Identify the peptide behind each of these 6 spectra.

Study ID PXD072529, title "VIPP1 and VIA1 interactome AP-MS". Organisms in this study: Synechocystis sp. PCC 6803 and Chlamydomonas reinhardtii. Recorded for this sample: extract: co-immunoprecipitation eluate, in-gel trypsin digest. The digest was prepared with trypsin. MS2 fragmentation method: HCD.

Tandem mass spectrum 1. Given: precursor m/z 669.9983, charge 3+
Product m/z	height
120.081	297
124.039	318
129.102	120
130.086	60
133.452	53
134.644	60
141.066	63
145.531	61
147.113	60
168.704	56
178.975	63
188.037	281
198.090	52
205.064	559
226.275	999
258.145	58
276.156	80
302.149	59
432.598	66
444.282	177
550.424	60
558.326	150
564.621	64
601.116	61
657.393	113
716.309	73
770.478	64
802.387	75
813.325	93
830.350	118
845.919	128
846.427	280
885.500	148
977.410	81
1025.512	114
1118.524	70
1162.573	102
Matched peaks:
  147.113 y1
  276.156 y2
  1025.512 y9
  1162.573 y10
  845.919 y15^2
  205.064 b2
  846.427 b8
  129.102 y1-H2O
  130.086 y1-NH3
  258.145 y2-H2O
  141.066 b2-CH4SO
  302.149 internal-PFG
  120.081 imm(F)
Leading candidate: GM[Oxidation]IPFGVQHGTFLTTEEK
How sure: probable
Other candidates: none

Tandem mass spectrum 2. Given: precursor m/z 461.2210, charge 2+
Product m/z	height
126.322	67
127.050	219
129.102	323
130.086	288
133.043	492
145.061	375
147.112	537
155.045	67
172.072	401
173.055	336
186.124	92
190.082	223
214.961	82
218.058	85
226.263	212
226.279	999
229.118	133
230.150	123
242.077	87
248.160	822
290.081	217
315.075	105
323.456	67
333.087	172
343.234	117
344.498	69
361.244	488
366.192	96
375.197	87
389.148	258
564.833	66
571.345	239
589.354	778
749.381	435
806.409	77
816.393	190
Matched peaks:
  147.112 y1
  248.160 y2
  361.244 y3
  589.354 y5
  749.381 y6
  375.197 y6^2
  806.409 y7
  173.055 b2
  333.087 b3
  129.102 y1-H2O
  130.086 y1-NH3
  230.150 y2-H2O
  343.234 y3-H2O
  571.345 y5-H2O
  366.192 y6-H2O^2
  155.045 b2-H2O
  315.075 b3-H2O
  145.061 a2
  218.058 internal-GC[Carbamidomethyl]
  229.118 internal-EV
  290.081 internal-C[Carbamidomethyl]E
  389.148 internal-C[Carbamidomethyl]EV
  133.043 imm(C(cam))
Leading candidate: DGC[Carbamidomethyl]EVLTK
How sure: confident
Other candidates: none

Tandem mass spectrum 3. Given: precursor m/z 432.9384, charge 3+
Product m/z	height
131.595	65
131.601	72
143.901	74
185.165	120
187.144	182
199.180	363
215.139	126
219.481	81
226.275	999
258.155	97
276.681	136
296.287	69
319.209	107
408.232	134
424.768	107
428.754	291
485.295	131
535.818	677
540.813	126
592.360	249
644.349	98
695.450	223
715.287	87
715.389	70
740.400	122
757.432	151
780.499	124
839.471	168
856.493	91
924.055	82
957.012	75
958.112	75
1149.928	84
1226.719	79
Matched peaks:
  258.155 y4^2
  644.349 y5
  757.432 y6
  856.493 y7
  428.754 y7^2
  485.295 y8^2
  535.818 y9^2
  592.360 y10^2
  740.400 y6-NH3
  839.471 y7-NH3
  199.180 a2
  187.144 internal-LT-CO
  215.139 internal-LT
Leading candidate: LLTIVIESRPR
How sure: confident
Other candidates: none

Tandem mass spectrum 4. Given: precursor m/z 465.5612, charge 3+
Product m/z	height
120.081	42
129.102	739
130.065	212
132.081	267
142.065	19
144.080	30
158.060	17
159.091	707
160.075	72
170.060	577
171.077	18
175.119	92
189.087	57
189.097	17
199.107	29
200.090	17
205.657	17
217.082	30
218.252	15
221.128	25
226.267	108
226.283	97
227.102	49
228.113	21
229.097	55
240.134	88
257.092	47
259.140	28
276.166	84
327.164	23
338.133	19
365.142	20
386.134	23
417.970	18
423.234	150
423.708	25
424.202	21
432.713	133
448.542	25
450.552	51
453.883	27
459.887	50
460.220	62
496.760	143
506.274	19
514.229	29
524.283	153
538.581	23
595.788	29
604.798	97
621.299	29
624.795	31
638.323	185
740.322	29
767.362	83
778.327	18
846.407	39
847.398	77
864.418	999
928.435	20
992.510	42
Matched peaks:
  175.119 y1
  276.166 y2
  423.234 y3
  524.283 y4
  638.323 y5
  767.362 y6
  864.418 y7
  432.713 y7^2
  992.510 y8
  496.760 y8^2
  604.798 y10^2
  259.140 y2-NH3
  506.274 y4-H2O
  621.299 y5-NH3
  846.407 y7-H2O
  847.398 y7-NH3
  423.708 y7-H2O^2
  424.202 y7-NH3^2
  595.788 y10-H2O^2
  514.229 b4-NH3
  740.322 b6-NH3
  459.887 precursor-NH3^3
  189.087 internal-SE-CO
  199.107 internal-PE-CO
  217.082 internal-SE
  227.102 internal-PE
  120.081 imm(F)
  159.091 imm(W)
  460.220 precursor-NH3^3+i
Leading candidate: WSEKPENTFTR
How sure: confident
Other candidates: none

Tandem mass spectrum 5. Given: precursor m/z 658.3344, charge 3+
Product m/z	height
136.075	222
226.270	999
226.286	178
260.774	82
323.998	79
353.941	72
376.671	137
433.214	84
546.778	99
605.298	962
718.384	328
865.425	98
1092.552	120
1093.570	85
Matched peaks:
  605.298 y6
  718.384 y7
  376.671 b7^2
  865.425 b8
  433.214 b8^2
  1092.552 b10
  546.778 b10^2
  136.075 imm(Y)
Leading candidate: APEGHM[Oxidation]LLLNYIGGTTNR
How sure: probable
Other candidates: none

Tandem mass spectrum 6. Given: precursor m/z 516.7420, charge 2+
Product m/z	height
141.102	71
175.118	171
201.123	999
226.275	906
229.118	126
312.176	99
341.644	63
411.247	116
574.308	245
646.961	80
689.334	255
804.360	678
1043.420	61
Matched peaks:
  175.118 y1
  312.176 y2
  411.247 y3
  574.308 y4
  689.334 y5
  804.360 y6
  229.118 b2
  201.123 a2
Leading candidate: DIDDYVHR
How sure: confident
Other candidates: none